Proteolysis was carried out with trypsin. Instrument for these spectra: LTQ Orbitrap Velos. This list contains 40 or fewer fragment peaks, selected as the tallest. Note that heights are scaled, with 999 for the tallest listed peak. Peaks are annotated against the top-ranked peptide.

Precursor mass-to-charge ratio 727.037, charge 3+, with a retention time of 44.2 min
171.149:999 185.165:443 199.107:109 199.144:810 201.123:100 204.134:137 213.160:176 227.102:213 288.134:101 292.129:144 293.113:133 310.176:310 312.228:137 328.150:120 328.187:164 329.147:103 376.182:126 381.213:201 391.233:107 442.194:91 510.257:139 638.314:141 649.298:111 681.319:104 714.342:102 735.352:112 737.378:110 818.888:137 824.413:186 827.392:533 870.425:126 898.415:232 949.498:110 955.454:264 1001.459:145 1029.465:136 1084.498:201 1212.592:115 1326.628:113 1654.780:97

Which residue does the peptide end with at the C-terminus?
Residue: lysine (K).

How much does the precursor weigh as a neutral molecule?
Subtract 1.00728 from the m/z and multiply the result by 3: 2178.089 Da.

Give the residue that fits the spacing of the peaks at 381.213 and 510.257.
The gap is 129.044, which matches glutamate (E), residue mass 129.043.

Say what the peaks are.
mz,ion
171.149,a2
185.165,internal VI-CO
199.107,internal PE-CO
199.144,b2
213.160,internal VI
227.102,internal PE
310.176,y2
312.228,b3
328.150,internal PET
328.187,internal IVD
329.147,internal QEA
381.213,y3
442.194,internal PETN
510.257,y4
638.314,y5
714.342,y12++
737.378,y6
824.413,y7
827.392,y14++
949.498,b9-H2O
955.454,y8
1084.498,y9
1212.592,y10
1326.628,y11

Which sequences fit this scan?
VVIVDPETNKEMSVQEAYK, confident

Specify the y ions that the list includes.
y2, y3, y4, y5, y6, y7, y8, y9, y10, y11, y12 and y14.

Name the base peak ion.
It is a2 at m/z 171.149: the first 2 residues (VV), charge 1+, minus CO.

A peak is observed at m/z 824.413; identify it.
m/z 824.413: y7, the last 7 residues (SVQEAYK), charge 1+.